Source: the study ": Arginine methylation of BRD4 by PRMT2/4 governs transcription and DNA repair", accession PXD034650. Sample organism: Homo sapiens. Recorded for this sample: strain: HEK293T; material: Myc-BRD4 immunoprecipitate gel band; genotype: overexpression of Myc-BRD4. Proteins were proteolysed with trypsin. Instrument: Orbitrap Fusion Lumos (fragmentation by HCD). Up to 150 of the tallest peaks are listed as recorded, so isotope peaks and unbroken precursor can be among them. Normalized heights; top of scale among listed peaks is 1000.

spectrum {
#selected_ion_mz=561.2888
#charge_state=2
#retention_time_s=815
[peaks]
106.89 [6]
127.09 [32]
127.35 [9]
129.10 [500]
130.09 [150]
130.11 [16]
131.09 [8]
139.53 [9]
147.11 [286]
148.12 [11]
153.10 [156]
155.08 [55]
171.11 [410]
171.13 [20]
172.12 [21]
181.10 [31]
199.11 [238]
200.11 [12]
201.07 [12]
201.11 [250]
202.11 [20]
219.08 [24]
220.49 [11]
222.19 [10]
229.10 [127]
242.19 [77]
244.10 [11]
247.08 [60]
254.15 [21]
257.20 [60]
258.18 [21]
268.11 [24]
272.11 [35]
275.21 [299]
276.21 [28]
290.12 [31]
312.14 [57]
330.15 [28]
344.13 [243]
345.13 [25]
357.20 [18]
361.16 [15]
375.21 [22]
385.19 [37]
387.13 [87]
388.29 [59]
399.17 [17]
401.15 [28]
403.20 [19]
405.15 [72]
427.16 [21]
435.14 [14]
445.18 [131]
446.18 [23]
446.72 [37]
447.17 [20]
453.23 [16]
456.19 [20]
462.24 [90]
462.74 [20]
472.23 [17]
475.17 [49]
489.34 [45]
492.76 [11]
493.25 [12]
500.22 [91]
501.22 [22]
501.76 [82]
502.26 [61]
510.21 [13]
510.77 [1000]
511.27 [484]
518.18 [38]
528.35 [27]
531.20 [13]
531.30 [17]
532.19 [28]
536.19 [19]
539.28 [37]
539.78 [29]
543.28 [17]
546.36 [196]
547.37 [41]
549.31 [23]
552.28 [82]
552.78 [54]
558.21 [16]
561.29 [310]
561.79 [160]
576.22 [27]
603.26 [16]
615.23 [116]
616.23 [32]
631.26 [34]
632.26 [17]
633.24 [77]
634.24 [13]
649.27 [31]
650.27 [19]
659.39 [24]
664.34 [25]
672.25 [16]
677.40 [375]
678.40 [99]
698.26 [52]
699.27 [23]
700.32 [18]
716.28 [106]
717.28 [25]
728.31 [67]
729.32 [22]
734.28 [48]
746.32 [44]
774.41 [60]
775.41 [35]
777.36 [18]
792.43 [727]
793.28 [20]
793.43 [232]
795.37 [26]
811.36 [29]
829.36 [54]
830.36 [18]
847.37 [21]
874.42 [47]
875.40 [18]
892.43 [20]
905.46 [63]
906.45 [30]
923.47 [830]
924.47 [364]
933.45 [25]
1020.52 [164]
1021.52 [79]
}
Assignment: TPMDMGTIKK, high, 99%
Modified residues: none
Precursor mass error: +0.9 ppm
Share of listed intensity explained: 86%
Backbone bonds with an ion: 9 of 9
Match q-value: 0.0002
Source protein: Bromodomain-containing protein 4 (BRD4, O60885)
Measured neutral mass: 1120.563 Da
Fragment assignments: 129.10 is y1-H2O, 130.09 is y1-NH3, 130.11 is y1-H2O iso1, 131.09 is y1-NH3 iso1, 147.11 is y1, 148.12 is y1 iso1, 171.11 is a2, 172.12 is a2 iso1, 181.10 is b2-H2O, 199.11 is b2, 200.11 is b2 iso1, 201.11 is int. PM-CO, 202.11 is int. PM-CO iso1, 219.08 is int. MD-CO, 229.10 is int. PM, 242.19 is int. IK, 247.08 is int. MD, 257.20 is y2-H2O, 258.18 is y2-NH3, 272.11 is int. MGT-H2O, 275.21 is y2, 276.21 is y2 iso1, 290.12 is int. MGT, 312.14 is b3-H2O, 330.15 is b3, 344.13 is int. PMD, 345.13 is int. PMD iso1, 388.29 is y3, 403.20 is int. MGTI, 405.15 is int. DMGT, 427.16 is b4-H2O, 435.14 is int. MDMG, 445.18 is b4, 446.18 is b4 iso1, 453.23 is y8-H2O^2, 462.24 is y8^2, 462.74 is y8^2 iso1, 475.17 is int. PMDM, 489.34 is y4, 501.76 is y9-H2O^2, 502.26 is y9-H2O^2 iso1, 510.77 is y9^2, 511.27 is y9^2 iso1, 528.35 is y5-H2O, 532.19 is int. PMDMG, 546.36 is y5, 547.37 is y5 iso1, 552.28 is prec-H2O^2, 552.78 is prec-H2O^2 iso1, 558.21 is b5-H2O, 561.29 is prec^2, 561.79 is prec^2 iso1, 576.22 is b5, 615.23 is b6-H2O, 616.23 is b6-H2O iso1, 633.24 is b6, 634.24 is b6 iso1, 659.39 is y6-H2O, 677.40 is y6, 678.40 is y6 iso1, 716.28 is b7-H2O, 717.28 is b7-H2O iso1, 734.28 is b7, 774.41 is y7-H2O, 775.41 is y7-H2O iso1, 792.43 is y7, 793.43 is y7 iso1, 829.36 is b8-H2O, 830.36 is b8-H2O iso1, 847.37 is b8, 905.46 is y8-H2O, 906.45 is y8-H2O iso1, 923.47 is y8, 924.47 is y8 iso1, 1020.52 is y9, 1021.52 is y9 iso1